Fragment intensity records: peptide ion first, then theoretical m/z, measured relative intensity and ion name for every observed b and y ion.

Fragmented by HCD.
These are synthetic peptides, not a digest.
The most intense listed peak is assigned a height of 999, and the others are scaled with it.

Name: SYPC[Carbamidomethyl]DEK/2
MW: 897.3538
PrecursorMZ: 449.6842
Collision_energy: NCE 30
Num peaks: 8
147.113 80 y1
251.103 100 b2
276.155 130 y2
324.637 340 y5++
391.182 100 y3
406.168 10 y6++
551.213 150 y4
648.266 999 y5

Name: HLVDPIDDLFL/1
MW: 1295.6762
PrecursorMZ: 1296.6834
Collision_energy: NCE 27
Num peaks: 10
251.150 310 b2
350.219 170 b3
465.246 969 b4
675.382 320 b6
790.409 659 b7
832.445 749 y7
905.436 480 b8
947.472 140 y8
1018.520 819 b9
1165.589 999 b10

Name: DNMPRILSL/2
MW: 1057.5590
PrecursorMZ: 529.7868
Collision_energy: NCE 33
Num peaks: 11
132.102 180 y1
219.134 260 y2
230.077 659 b2
361.118 30 b3
601.403 40 y5
614.271 60 b5
698.456 999 y6
727.356 100 b6
829.496 220 y7
840.440 170 b7
927.472 110 b8